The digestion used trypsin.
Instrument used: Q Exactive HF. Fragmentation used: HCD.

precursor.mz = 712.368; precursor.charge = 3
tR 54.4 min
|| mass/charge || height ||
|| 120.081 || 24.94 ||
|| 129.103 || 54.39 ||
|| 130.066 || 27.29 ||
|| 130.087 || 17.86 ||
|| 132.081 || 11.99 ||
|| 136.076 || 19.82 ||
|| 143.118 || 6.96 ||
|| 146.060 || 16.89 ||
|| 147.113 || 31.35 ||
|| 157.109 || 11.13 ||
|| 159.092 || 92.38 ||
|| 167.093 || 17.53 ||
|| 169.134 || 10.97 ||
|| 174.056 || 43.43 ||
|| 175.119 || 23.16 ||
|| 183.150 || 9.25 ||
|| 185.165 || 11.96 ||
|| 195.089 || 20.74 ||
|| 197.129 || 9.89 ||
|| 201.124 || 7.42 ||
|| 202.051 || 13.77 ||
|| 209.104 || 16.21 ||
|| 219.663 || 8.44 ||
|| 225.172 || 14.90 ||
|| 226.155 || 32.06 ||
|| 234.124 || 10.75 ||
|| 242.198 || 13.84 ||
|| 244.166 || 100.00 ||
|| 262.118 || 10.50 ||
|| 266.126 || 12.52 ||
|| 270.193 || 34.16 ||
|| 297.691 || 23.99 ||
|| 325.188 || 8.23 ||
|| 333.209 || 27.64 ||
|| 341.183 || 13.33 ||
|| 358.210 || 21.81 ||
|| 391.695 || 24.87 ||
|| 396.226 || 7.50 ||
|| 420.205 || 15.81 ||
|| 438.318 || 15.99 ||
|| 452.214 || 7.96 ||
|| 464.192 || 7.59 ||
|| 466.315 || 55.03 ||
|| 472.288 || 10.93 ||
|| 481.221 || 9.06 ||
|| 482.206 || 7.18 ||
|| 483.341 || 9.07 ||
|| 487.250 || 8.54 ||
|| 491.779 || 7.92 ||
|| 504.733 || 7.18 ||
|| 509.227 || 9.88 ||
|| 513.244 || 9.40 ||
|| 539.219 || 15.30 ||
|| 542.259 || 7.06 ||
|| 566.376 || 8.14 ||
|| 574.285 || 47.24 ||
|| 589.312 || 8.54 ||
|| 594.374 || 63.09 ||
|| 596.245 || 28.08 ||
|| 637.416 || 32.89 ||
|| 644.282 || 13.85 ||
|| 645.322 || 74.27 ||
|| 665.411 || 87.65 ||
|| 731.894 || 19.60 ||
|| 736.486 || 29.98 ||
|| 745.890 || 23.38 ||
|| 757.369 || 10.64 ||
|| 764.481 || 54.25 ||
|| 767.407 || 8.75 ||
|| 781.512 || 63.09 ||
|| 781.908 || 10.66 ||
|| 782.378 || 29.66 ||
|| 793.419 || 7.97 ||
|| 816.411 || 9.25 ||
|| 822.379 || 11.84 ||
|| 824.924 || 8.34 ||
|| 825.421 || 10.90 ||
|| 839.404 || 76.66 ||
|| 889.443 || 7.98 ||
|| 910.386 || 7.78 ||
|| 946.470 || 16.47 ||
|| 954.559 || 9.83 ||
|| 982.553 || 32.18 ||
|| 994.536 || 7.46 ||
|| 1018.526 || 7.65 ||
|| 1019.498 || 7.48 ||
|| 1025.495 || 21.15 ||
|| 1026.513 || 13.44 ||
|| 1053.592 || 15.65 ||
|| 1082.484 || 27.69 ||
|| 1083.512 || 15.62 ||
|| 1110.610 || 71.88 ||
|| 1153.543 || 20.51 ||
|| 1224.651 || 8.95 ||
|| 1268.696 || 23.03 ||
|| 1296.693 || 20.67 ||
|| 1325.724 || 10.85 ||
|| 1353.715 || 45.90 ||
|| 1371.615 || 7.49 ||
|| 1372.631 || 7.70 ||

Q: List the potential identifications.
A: RIPVQAVW[+31.9898]AGWGHASENPK 0.90

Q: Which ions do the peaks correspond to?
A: {"y1-H2O+": 129.103, "y1-NH3+": 130.087, "y1+": 147.113, "W immonium": 159.092, "GH-CO internal": 167.093, "PV-CO internal": 169.134, "b3-H2O++": 175.119, "GH internal": 195.089, "PV internal": 197.129, "HA internal": 209.104, "y2-H2O+": 226.155, "a2+": 242.198, "y2+": 244.166, "GHA internal": 266.126, "b2+": 270.193, "b5++": 297.691, "PVQ internal": 325.188, "b6++": 333.209, "y3-NH3+": 341.183, "y3+": 358.210, "y7++": 391.695, "PVQA internal": 396.226, "y8++": 420.205, "a4+": 438.318, "b4+": 466.315, "y4+": 487.250, "b8++": 491.779, "y9-NH3++": 504.733, "y9++": 513.244, "a5+": 566.376, "y5+": 574.285, "b5+": 594.374, "a6+": 637.416, "y6+": 645.322, "b6+": 665.411, "a7+": 736.486, "b13++": 745.890, "b7+": 764.481, "y7+": 782.378, "b15-NH3++": 816.411, "y8-NH3+": 822.379, "b15++": 824.924, "b15++ isotope": 825.421, "y8+": 839.404, "b16++": 889.443, "b17++": 946.470, "a8+": 954.559, "b8+": 982.553, "b9+": 1053.592, "b10+": 1110.610, "y11+": 1153.543, "a11+": 1268.696, "b11+": 1296.693, "a12+": 1325.724, "b12+": 1353.715, "y12+": 1371.615}

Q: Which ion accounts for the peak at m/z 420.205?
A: m/z 420.205 is due to y8++, that is, the last 8 residues (GHASENPK), charge 2+.